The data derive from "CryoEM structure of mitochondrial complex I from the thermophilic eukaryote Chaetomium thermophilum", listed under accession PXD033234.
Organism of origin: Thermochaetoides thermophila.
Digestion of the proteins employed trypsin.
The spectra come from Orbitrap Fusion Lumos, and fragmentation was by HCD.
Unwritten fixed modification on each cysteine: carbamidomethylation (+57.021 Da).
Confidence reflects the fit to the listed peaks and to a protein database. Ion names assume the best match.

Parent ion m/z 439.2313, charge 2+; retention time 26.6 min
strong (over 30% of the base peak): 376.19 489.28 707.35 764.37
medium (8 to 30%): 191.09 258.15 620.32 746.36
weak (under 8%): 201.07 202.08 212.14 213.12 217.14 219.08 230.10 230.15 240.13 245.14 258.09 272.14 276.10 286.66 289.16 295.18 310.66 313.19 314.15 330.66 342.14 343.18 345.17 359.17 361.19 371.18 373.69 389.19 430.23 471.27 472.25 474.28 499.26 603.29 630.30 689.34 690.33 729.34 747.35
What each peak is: 191.09: internal SM-28; 201.07: internal SM-18; 202.08: internal SN; 219.08: internal SM; 230.15: a3; 240.13: b3-18; 245.14: y4^2; 258.09: internal GSM-18; 258.15: b3; 272.14: y2-17; 276.10: internal GSM; 289.16: y2; 310.66: y5^2; 345.17: y6-18^2; 359.17: y3-17; 361.19: a4; 371.18: b4-18; 373.69: y7-18^2; 376.19: y3; 389.19: b4; 430.23: precursor-18^2; 471.27: y4-18; 472.25: y4-17; 489.28: y4; 603.29: y5-17; 620.32: y5; 689.34: y6-18; 690.33: y6-17; 707.35: y6; 746.36: y7-18; 747.35: y7-17; 764.37: y7
Plausible peptides:
* LGSMISNR	high, 99%
Modifications: none
Precursor mass error: -0.8 ppm
Intensity explained: 92%
Backbone bonds with an ion: 6 of 7
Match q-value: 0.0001